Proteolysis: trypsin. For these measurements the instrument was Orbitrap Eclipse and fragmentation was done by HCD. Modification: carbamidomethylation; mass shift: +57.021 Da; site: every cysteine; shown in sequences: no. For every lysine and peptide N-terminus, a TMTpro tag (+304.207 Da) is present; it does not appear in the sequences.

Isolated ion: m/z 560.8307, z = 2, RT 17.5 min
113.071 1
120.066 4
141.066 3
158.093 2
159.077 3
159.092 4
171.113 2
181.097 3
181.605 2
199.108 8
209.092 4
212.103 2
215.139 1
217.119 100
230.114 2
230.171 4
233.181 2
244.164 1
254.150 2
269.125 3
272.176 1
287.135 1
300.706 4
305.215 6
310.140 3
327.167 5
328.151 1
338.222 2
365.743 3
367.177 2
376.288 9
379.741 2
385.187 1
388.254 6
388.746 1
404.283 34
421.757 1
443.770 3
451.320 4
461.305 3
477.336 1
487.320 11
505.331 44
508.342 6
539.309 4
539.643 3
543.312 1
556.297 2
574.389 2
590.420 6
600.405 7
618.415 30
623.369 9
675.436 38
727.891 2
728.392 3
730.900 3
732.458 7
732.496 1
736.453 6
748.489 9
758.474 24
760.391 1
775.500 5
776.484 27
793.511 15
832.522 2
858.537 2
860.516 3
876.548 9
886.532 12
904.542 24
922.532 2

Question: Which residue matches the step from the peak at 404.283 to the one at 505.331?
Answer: A gap of 101.048 fits threonine (T), residue mass 101.048.

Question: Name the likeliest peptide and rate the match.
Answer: VTLGTQPT
Certainty: secure, 99%

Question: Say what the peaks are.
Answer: {"217.119": "y2", "505.331": "b2", "675.436": "b4", "404.283": "b1", "618.415": "b3", "776.484": "b5", "758.474": "b5-18", "904.542": "b6", "886.532": "b6-18", "487.320": "b2-18", "876.548": "a6", "376.288": "a1", "748.489": "a5", "199.108": "y2-18", "600.405": "b3-18", "305.215": "tag ion", "590.420": "a3", "327.167": "y3-18", "120.066": "y1", "269.125": "GTQ-18 internal", "141.066": "GT-18 internal", "159.077": "GT internal", "171.113": "LG internal", "230.114": "TQ internal", "212.103": "TQ-18 internal", "328.151": "y3-17", "477.336": "a2", "215.139": "TL internal", "287.135": "GTQ internal"}

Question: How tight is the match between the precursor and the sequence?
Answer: The computed m/z is 560.8303; the error is therefore +0.7 ppm.

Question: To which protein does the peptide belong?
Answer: DNA damage-binding protein 1 (Ddb1, Q3U1J4), residues 629 to 636.